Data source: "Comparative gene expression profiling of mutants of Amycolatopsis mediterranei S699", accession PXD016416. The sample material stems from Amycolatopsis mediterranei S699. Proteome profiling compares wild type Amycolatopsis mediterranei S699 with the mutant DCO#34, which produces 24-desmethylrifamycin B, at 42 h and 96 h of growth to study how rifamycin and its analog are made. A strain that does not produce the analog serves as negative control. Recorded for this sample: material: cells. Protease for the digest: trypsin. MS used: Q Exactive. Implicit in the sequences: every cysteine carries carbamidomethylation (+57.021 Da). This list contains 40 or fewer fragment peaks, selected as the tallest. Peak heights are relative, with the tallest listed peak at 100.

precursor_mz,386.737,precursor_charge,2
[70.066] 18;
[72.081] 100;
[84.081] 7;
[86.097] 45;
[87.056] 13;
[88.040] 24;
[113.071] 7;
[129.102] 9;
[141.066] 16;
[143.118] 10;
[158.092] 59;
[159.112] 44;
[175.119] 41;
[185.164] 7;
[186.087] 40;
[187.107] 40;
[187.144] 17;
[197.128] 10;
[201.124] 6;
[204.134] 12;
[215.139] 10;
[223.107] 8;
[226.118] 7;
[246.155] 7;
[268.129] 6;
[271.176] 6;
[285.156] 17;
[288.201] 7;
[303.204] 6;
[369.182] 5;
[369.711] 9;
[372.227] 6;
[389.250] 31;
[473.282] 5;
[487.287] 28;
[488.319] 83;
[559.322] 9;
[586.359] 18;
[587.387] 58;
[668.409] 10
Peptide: NAVVTIR - 0.99
Mods: none; Cleavages seen: 5 of 6; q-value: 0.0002; Protein's organism: Amycolatopsis mediterranei; Residues the ladder does not order: N1-A2
Peak identities:
| m/z | ion |
|---|---|
| 175.119 | y1 |
| 288.201 | y2 |
| 389.250 | y3 |
| 488.319 | y4 |
| 587.387 | y5 |
| 186.087 | b2 |
| 285.156 | b3 |
| 271.176 | y2-NH3 |
| 372.227 | y3-NH3 |
| 268.129 | b3-NH3 |
| 87.056 | a1 |
| 158.092 | a2 |
| 187.144 | internal TI-CO |
| 197.128 | internal TI-H2O |
| 201.124 | internal VT |
| 215.139 | internal TI |
| 72.081 | V immonium |
| 86.097 | L/I immonium |